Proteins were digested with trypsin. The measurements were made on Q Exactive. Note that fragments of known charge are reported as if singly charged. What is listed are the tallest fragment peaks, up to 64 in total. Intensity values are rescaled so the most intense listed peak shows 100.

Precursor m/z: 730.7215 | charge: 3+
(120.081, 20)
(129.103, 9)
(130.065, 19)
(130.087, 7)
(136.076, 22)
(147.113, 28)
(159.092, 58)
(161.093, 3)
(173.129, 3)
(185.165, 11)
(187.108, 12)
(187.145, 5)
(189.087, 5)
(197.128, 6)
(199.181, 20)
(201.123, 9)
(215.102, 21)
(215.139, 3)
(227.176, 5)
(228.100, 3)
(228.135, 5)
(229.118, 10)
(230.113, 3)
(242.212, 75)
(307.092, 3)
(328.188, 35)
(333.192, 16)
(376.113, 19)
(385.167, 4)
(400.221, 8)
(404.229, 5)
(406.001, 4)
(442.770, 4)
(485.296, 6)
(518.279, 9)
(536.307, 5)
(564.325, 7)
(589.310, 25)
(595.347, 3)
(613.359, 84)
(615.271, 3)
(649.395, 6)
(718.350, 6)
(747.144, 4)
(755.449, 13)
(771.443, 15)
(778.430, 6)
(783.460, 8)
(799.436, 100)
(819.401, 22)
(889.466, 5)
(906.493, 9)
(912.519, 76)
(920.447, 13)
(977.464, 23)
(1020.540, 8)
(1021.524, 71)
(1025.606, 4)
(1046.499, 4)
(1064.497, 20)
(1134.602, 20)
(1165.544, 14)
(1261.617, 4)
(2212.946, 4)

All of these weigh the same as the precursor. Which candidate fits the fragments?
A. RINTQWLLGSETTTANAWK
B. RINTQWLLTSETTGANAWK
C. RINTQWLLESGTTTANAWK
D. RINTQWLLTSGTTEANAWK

RINTQWLLTSGTTEANAWK, listed as D. Looking at matched b and y ions, we get 10 for A, 12 for B, 10 for C and 15 for D.

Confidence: 0.90
Ion assignments: y1-18 = 129.10, y1-17 = 130.09, y1 = 147.11, imm(W) = 159.09, internal TS-28 = 161.09, internal LT-28 = 187.15, internal TS = 189.09, internal LT-18 = 197.13, internal LL-28 = 199.18, internal LT = 215.14, internal LL = 227.18, internal IN = 228.14, internal TQ = 230.11, y2 = 333.19, b6^2 = 400.22, y3 = 404.23, y4 = 518.28, y5 = 589.31, y6 = 718.35, b6 = 799.44, y7 = 819.40, b7 = 912.52, y8 = 920.45, y9 = 977.46, b8 = 1025.61, y10-18 = 1046.50, y10 = 1064.50, y11 = 1165.54, y12-17 = 1261.62